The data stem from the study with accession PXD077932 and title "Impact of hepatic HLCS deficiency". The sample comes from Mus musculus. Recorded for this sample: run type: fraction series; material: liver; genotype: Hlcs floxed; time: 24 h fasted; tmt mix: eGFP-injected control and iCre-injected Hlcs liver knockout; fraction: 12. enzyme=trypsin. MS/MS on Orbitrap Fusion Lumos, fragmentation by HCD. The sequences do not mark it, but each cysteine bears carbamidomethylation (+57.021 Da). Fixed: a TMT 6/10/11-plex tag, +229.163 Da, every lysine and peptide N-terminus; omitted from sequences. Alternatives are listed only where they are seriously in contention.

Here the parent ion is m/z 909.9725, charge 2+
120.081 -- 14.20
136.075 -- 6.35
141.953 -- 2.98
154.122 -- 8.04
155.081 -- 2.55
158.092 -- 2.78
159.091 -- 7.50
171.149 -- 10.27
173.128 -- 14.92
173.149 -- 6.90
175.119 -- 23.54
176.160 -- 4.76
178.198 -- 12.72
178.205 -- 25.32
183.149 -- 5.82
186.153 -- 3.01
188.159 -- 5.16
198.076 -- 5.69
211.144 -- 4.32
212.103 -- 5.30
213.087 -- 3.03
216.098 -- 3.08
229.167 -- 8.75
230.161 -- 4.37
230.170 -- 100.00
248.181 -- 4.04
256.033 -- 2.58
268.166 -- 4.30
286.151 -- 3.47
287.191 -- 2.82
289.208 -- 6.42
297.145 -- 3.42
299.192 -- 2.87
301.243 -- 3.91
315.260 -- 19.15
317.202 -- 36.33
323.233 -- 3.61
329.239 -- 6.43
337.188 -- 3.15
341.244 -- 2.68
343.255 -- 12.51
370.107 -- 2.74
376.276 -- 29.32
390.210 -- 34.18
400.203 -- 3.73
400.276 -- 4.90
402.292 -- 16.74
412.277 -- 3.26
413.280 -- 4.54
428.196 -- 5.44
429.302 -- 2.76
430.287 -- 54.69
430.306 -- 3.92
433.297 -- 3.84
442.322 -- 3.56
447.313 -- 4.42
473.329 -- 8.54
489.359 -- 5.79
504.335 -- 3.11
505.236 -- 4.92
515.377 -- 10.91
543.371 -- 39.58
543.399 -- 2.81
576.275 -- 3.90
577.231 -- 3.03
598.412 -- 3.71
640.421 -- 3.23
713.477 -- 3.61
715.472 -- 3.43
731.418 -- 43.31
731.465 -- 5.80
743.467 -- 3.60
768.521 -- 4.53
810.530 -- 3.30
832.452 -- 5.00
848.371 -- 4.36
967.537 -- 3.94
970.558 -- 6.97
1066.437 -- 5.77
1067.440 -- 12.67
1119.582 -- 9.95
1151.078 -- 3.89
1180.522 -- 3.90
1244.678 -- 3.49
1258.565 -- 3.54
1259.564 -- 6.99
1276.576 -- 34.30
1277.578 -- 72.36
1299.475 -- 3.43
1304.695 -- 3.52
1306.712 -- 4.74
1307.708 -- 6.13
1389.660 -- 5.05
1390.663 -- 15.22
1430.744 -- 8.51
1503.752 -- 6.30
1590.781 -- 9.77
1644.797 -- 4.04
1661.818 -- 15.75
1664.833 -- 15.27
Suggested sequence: SLLPLGCWSADSQR
Confidence in the match: 99%
Monoisotopic mass: 1817.9297 Da; Explained intensity: 41%; Organism: Mus musculus; Peptide ends: one end was not made by the enzyme; Stretches of unproven order: W8-S9, S12-Q13
Matched peaks: 158.092: y1-NH3, 159.091: immonium W, 175.119: y1, 230.170: cleaved tag, 268.166: int PLG, 286.151: y2-NH3, 289.208: a1, 317.202: b1, 390.210: y3, 402.292: a2, 412.277: b2-H2O, 428.196: int PLGC, 430.287: b2, 505.236: y4, 515.377: a3, 543.371: b3, 576.275: y5, 640.421: b4, 810.530: b6, 970.558: b7, 1066.437: y9, 1258.565: y11-H2O, 1276.576: y11, 1389.660: y12